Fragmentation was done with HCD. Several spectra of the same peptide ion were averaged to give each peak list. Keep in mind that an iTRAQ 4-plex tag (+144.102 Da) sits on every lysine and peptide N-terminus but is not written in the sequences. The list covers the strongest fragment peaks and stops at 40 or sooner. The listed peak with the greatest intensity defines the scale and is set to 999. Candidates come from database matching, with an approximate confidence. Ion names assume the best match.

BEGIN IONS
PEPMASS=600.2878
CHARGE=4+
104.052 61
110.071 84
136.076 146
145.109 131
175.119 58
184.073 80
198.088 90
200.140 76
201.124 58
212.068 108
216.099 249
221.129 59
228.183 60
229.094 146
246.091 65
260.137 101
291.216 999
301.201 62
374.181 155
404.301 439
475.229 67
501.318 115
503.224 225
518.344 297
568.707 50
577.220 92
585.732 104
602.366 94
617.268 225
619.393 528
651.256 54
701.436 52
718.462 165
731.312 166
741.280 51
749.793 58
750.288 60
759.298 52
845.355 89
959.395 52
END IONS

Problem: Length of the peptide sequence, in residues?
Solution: 18 residues.

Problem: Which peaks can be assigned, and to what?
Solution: 291.216 [y1+ +K], 404.301 [y2+ +I], 518.344 [y3+ +N], 619.393 [y4+ +T], 718.462 [y5+ +V], 260.137 [b1+ +D], 374.181 [b2+ +N], 503.224 [b3+ +E], 617.268 [b4+ +N], 731.312 [b5+ +N], 845.355 [b6+ +N], 959.395 [b7+ +N], 501.318 [y3-NH3+], 602.366 [y4-NH3+], 701.436 [y5-NH3+], 475.229 [a3+], 198.088 [internal NT-H2O], 201.124 [internal VT], 216.099 [internal NT], 229.094 [internal NN], 246.091 [internal NM], 104.052 [imm. M], 145.109 [cleaved tag]

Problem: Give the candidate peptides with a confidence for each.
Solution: DNENNNNNNMNTFVTNIK (0.99)

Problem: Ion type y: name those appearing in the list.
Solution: y1, y2, y3, y4 and y5.

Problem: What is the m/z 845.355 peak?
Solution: The peak at m/z 845.355 comes from b6+, that is, the first 6 residues (DNENNN), charge 1+.